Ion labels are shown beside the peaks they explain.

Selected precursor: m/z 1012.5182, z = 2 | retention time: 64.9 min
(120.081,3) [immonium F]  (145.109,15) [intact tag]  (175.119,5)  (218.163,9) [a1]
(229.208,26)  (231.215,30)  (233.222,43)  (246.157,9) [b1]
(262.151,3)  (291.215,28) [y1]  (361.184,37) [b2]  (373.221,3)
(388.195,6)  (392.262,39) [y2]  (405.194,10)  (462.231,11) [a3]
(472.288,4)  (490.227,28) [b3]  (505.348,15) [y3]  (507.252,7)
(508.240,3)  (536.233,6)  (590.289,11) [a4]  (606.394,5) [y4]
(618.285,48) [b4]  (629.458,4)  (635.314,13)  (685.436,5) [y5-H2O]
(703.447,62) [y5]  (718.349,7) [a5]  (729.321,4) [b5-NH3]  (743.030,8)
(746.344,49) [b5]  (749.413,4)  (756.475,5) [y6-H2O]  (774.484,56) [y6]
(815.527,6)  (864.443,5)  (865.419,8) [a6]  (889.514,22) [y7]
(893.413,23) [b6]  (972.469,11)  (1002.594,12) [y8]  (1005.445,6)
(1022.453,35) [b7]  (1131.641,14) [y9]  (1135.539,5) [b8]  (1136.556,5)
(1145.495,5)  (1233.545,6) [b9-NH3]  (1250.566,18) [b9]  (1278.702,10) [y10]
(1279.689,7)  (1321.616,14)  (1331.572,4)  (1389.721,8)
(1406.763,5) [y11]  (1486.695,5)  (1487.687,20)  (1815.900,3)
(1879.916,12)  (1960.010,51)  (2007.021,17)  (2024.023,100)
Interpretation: [iTRAQ4plex]-TDEQQFELDAPTLTK[iTRAQ4plex] [very likely]
Mods: an iTRAQ 4-plex tag on the N-terminus and an iTRAQ 4-plex tag on K15
Monoisotopic mass: 2023.0353 Da

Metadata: The sample was prepared from Neisseria gonorrhoeae. Recorded for this sample: material: cells; medium: GC agar; time: 20 h growth; extract: whole-cell lysate, tryptic peptides; itraq channels: reference strain ATCC 49226 (114) and three cephalosporin-resistant clinical isolates (115, 116, 117). Proteins were subjected to digestion with trypsin. The measurements were made on Q Exactive.